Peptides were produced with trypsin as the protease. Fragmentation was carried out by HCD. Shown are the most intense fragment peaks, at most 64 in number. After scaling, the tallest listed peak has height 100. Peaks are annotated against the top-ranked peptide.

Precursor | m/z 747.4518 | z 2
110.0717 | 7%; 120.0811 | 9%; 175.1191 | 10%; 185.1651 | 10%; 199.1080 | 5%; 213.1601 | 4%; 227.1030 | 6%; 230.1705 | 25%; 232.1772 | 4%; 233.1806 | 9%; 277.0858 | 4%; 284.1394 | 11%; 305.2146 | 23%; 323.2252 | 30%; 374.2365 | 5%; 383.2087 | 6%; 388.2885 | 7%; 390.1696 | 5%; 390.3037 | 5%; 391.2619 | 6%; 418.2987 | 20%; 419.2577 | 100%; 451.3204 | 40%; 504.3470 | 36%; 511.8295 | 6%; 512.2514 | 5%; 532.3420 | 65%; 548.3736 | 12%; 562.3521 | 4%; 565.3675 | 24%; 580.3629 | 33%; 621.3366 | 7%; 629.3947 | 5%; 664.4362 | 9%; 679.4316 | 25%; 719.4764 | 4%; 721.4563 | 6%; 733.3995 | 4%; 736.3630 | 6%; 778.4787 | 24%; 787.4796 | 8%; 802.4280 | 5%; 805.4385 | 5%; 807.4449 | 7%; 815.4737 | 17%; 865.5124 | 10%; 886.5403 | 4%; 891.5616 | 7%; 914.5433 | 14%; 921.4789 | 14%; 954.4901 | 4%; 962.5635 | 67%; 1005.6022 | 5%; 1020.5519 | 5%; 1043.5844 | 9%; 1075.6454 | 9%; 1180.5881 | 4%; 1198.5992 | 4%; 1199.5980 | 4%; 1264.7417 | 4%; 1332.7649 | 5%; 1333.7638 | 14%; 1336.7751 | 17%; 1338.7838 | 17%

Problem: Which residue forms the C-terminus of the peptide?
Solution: Lysine, K.

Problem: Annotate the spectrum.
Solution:
451.32 y(1) +K[TMTpro]
580.36 y(2) +E
679.43 y(3) +V
865.51 y(4) +W
962.56 y(5) +P
1075.65 y(6) +L
419.26 b(1) +[TMTpro]-N
532.34 b(2) +L
629.39 b(3) +P
815.47 b(4) +W
914.54 b(5) +V
1043.58 b(6) +E
562.35 y(2)-18
391.26 a(1)
504.35 a(2)
787.48 a(4)
284.14 PW internal
383.21 PWV internal
512.25 PWVE internal
305.21 tag ion

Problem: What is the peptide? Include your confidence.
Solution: [TMTpro]-NLPWVEK[TMTpro], confident

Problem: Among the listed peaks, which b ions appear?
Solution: b1, b2, b3, b4, b5 and b6.

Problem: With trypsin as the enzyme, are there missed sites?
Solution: No site was missed.

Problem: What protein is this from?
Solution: Replication factor C subunit 5 (RFC5, P40937, Homo sapiens), residues 19 to 25.